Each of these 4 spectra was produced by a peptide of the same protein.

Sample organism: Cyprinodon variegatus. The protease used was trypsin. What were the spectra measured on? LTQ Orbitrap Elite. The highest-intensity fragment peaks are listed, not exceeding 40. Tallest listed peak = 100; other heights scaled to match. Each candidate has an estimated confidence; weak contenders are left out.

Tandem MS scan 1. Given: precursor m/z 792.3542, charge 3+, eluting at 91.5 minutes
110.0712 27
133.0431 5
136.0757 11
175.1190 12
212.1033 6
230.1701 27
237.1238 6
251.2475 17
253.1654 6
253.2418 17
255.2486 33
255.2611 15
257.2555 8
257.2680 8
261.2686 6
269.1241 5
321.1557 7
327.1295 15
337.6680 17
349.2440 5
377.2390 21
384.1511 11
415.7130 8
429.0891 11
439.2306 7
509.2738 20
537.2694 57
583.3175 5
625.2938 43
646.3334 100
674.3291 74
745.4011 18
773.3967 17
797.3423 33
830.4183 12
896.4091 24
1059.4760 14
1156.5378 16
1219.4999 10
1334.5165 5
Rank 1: [TMT6plex]-FC[Carbamidomethyl]HVGPNDC[Carbamidomethyl]YVGDGETYR
Estimated probability: 99%
Annotation:
175.1190 y1+
439.2306 y3+
625.2938 y5+
797.3423 y7+
896.4091 y8+
1059.4760 y9+
1219.4999 y10+
377.2390 b1+
537.2694 b2+
674.3291 b3+
337.6680 b3++
773.3967 b4+
830.4183 b5+
415.7130 b5++
1156.5378 b8+
321.1557 y2-NH3+
349.2440 a1+
509.2738 a2+
646.3334 a3+
745.4011 a4+
212.1033 internal PN
269.1241 internal GPN
327.1295 internal PND
384.1511 internal GPND
110.0712 imm(H)
133.0431 imm(C(cam))
136.0757 imm(Y)
230.1701 whole tag

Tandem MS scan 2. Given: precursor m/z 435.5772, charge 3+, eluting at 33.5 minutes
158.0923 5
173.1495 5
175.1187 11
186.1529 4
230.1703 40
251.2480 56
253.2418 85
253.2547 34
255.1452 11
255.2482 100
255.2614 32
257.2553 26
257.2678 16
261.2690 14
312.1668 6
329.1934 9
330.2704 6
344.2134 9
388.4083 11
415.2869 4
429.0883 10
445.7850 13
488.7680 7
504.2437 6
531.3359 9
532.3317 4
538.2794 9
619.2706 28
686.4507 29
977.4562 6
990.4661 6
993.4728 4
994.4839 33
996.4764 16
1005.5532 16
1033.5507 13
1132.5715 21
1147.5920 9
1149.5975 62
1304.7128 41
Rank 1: [TMT6plex]-NC[Carbamidomethyl]DK[TMT6plex]GPR
Estimated probability: 99%
Annotation:
175.1187 y1+
329.1934 y3+
686.4507 y4+
344.2134 b1+
504.2437 b2+
619.2706 b3+
488.7680 b4++
1033.5507 b5+
158.0923 y1-NH3+
255.1452 y2-NH3+
312.1668 y3-NH3+
1005.5532 a5+
1304.7128 p+
230.1703 whole tag

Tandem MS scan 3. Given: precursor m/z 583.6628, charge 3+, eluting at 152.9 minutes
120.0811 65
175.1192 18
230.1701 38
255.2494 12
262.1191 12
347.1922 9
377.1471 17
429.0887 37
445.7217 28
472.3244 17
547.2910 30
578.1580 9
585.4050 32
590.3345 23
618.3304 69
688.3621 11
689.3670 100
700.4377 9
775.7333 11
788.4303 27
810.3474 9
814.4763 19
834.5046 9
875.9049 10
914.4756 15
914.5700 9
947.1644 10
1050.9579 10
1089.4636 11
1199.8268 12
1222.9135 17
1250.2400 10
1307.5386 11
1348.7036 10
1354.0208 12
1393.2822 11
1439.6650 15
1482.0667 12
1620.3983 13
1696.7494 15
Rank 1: [TMT6plex]-ETSAAVFNDIALLR
Estimated probability: 99%
Annotation:
175.1192 y1+
472.3244 y4+
585.4050 y5+
700.4377 y6+
814.4763 y7+
547.2910 b3+
618.3304 b4+
689.3670 b5+
788.4303 b6+
1348.7036 b11+
590.3345 a4+
262.1191 internal FN
377.1471 internal FND
120.0811 imm(F)
230.1701 whole tag

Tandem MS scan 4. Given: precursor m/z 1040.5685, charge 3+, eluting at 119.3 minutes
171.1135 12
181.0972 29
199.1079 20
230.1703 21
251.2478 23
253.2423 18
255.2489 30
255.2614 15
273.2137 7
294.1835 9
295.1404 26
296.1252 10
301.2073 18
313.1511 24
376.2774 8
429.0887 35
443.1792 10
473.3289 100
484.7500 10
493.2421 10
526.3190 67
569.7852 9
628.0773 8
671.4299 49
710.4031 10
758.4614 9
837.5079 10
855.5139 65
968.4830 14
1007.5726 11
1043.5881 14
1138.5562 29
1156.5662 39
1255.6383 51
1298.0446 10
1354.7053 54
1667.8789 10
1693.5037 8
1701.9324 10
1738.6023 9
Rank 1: [TMT6plex]-APQPSEETSVVPTNPTIVSTPSPTPK[TMT6plex]
Estimated probability: 99%
Annotation:
376.2774 y1+
473.3289 y2+
671.4299 y4+
758.4614 y5+
855.5139 y6+
1043.5881 y8+
301.2073 b1+
526.3190 b3+
710.4031 b5+
968.4830 b7+
1156.5662 b9+
1255.6383 b10+
1354.7053 b11+
837.5079 y6-H2O+
1138.5562 b9-H2O+
273.2137 a1+
171.1135 internal PT-CO
181.0972 internal PT-H2O
199.1079 internal PT
295.1404 internal QPS-H2O
313.1511 internal QPS
443.1792 internal PSEE
230.1703 whole tag

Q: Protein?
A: trypsin (A0A3Q2EB49).

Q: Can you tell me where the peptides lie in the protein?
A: NCDKGPR (165-171), FCHVGPNDCYVGDGETYR (241-258), APQPSEETSVVPTNPTIVSTPSPTPK (356-381), ETSAAVFNDIALLR (485-498).

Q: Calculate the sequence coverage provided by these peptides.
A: 65 of 642 amino acid residues (10%).